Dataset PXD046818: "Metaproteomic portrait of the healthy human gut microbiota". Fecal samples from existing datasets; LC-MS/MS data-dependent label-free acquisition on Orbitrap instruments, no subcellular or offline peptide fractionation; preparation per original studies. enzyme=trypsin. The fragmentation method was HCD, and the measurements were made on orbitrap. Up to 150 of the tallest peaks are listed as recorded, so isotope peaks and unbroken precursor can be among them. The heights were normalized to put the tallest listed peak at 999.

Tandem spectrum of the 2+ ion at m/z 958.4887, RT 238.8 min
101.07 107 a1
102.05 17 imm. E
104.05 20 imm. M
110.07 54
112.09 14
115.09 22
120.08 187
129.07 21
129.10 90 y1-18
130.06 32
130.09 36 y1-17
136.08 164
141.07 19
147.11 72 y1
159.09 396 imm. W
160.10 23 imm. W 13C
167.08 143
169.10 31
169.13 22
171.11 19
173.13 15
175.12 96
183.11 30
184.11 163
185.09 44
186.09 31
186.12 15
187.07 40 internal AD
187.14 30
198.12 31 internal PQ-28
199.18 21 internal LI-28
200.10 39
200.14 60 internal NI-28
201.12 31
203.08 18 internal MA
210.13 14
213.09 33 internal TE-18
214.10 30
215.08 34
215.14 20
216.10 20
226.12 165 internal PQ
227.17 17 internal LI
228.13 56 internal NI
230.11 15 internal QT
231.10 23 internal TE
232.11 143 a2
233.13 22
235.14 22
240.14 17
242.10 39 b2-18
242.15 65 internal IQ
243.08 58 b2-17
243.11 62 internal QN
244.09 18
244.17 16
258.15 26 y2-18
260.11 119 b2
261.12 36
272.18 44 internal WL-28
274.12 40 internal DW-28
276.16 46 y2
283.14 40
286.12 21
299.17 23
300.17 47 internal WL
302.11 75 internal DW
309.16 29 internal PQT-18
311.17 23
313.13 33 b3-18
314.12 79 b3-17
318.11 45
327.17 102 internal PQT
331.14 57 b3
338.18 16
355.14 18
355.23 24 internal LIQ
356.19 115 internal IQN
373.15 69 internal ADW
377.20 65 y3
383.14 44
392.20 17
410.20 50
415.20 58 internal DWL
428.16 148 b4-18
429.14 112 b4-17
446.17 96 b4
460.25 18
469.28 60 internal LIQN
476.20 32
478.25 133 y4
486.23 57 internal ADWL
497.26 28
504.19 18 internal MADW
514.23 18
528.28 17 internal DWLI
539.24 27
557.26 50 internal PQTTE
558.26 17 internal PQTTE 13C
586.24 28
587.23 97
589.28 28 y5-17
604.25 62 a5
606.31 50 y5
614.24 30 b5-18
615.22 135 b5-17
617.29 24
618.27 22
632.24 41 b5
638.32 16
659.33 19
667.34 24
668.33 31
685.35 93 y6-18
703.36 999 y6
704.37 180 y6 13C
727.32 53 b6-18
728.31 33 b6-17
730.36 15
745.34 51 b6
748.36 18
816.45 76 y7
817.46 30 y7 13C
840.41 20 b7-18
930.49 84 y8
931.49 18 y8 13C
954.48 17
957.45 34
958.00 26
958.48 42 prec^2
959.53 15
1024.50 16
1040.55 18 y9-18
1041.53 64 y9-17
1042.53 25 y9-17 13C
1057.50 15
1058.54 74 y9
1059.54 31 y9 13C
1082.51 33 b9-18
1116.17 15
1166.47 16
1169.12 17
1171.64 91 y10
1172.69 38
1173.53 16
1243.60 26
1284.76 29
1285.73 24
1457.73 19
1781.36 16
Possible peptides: {"QMADWLIQNIPQTTEK": "high, 99%"}
PTMs: none
Elemental formula: C84H134N22O27S
Calculated mass: 1914.9509 Da
Matched intensity: 69%
Cleavages seen: 14 of 15
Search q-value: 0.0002
Neutral mass: 1914.963 Da